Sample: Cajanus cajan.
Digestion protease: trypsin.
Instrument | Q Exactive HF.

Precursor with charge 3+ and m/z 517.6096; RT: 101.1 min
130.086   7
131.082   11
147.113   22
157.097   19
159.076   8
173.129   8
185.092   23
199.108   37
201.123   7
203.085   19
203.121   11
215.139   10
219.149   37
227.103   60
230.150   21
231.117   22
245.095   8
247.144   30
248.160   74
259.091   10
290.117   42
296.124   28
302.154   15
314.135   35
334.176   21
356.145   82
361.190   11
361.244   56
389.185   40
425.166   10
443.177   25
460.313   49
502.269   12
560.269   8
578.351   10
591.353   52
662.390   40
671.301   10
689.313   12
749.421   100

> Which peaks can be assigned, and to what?
  147.113 y1 +K
  248.160 y2 +T
  361.244 y3 +L
  460.313 y4 +V
  591.353 y5 +M
  662.390 y6 +A
  749.421 y7 +S
  247.144 b2 +VF
  334.176 b3 +S
  560.269 b5 +PE
  689.313 b6 +E
  130.086 y1-NH3
  230.150 y2-H2O
  671.301 b6-H2O
  219.149 a2
  131.082 internal SA-CO
  157.097 internal SP-CO
  159.076 internal SA
  173.129 internal IS-CO
  185.092 internal SP
  199.108 internal PE-CO
  201.123 internal IS
  203.085 internal AM
  203.121 internal MV-CO
  215.139 internal LT
  227.103 internal PE
  231.117 internal MV
  259.091 internal EE
  290.117 internal SAM
  296.124 internal SPE-H2O
  302.154 internal AMV
  314.135 internal SPE
  356.145 internal PEE
  389.185 internal SAMV
  443.177 internal SPEE

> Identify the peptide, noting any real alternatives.
VFSPEEISAMVLTK
Estimated probability: 0.99
Alternative assignments: none close

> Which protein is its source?
Luminal-binding protein 5 (KK1_036275, A0A151RIG4), residues 145 to 158 (shared; other genes: 2).

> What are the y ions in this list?
y1, y2, y3, y4, y5, y6 and y7.

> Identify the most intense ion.
Peak at m/z 749.421, assigned y7: the last 7 residues (SAMVLTK), charge 1+.